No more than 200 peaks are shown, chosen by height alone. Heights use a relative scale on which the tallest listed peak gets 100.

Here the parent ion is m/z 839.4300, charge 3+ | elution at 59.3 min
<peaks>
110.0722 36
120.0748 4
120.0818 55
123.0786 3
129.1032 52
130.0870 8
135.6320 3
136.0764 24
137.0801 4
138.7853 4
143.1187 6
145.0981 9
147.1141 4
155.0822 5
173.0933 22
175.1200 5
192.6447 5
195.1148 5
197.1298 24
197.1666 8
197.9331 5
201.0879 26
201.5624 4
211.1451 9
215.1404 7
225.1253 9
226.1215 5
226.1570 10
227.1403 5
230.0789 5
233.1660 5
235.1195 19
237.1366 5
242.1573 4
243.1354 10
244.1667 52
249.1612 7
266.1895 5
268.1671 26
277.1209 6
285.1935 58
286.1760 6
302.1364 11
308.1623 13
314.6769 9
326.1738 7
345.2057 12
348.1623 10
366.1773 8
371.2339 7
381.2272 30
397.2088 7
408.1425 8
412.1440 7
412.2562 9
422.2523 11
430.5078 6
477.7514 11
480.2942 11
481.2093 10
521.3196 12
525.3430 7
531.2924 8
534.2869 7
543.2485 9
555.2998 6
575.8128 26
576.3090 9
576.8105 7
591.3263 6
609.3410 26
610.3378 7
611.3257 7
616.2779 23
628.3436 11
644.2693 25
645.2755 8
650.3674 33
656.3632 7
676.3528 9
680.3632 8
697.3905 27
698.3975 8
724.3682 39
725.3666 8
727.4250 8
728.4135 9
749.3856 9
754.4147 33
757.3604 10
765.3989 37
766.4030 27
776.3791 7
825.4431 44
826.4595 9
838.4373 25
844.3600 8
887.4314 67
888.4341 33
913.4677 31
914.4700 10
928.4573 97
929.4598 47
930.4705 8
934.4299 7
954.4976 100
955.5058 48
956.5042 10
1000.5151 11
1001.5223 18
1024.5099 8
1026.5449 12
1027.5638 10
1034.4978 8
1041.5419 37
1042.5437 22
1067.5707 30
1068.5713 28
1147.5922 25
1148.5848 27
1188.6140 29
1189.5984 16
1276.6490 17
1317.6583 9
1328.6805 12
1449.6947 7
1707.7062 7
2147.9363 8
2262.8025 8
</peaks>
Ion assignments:
887.4314 y7
120.0818 F immonium
244.1667 y2
129.1032 y1-H2O
724.3682 y6
110.0722 H immonium
888.4341 y7 iso1
381.2272 y3
609.3410 y5
268.1671 int. LTA-H2O
1147.5922 y9
136.0764 Y immonium
302.1364 int. TAE
1000.5151 y8
480.2942 y4
481.2093 int. DEVH
226.1570 y2-H2O
676.3528 b13-H2O^2+
130.0870 y1-NH3
366.1773 int. EVH
725.3666 y6 iso1
680.3632 b6-H2O
408.1425 int. YDE
143.1187 a1
286.1760 int. LTA
591.3263 y5-H2O
230.0789 int. GDG
266.1895 b2-H2O
227.1403 y2-NH3
137.0801 Y immonium iso1
147.1141 y1
First choice: (ac)-KIEIGDGAELTAEFLYDEVHPK (strong, 85%)
Modifications: acetylation on the N-terminus | Calculated mass: 2515.2482 Da | Matched intensity: 28% | Measured neutral mass: 2515.268 Da | Residues whose order the peaks leave open: K1-E13

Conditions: The biological material was derived from Homo sapiens. Digestion of the proteins employed trypsin. Fragmentation | HCD.